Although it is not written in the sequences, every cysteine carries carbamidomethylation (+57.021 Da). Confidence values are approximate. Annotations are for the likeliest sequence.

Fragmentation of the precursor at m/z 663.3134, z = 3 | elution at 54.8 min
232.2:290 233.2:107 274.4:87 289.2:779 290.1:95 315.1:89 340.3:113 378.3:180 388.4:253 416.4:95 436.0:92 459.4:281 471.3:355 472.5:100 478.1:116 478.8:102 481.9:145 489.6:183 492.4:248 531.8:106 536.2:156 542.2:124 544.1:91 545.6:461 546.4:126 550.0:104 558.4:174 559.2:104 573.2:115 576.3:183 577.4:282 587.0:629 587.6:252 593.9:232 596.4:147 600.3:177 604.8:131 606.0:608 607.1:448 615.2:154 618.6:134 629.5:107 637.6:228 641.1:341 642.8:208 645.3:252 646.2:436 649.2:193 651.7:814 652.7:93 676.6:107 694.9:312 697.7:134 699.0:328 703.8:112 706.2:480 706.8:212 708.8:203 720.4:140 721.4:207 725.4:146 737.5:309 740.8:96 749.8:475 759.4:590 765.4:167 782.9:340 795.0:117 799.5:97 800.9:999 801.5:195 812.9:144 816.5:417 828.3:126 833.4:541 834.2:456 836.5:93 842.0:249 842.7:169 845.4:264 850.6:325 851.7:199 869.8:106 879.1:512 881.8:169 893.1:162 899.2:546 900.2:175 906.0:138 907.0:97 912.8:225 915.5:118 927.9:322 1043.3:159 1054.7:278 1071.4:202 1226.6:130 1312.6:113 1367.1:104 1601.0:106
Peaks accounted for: {"232.2": "y(2)", "289.2": "y(3)", "388.4": "y(4)", "459.4": "y(9)^2 or y(5)", "536.2": "b(10)^2", "545.6": "y(11)^2", "587.0": "b(11)^2", "600.3": "b(5)", "615.2": "b(12)^2", "637.6": "y(13)^2", "694.9": "y(14)^2", "759.4": "y(7)", "765.4": "b(14)^2", "799.5": "y(8)-17", "800.9": "b(15)^2", "816.5": "y(8)", "850.6": "b(16)^2", "879.1": "b(17)^2"}
Potential peptides:
#1 WENVADALDGTGWNAVGGR, 0.99
Modifications: none; Elemental formula: C86H126N26O29; Error: -0.0 ppm; Observed mass: 1986.918 Da

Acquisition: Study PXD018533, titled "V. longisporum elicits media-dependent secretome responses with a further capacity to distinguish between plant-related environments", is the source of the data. The sample originates from Verticillium longisporum. Recorded for this sample: strain: Vl43; material: culture supernatant (exoproteome); medium: simulated xylem medium; time: 4 days in test medium after 4 days pre-culture. The protein sample was treated with trypsin for digestion. How were the spectra acquired? On LTQ Orbitrap Velos, using CID. Fragment masses are of low resolution, good to about 0.5 m/z.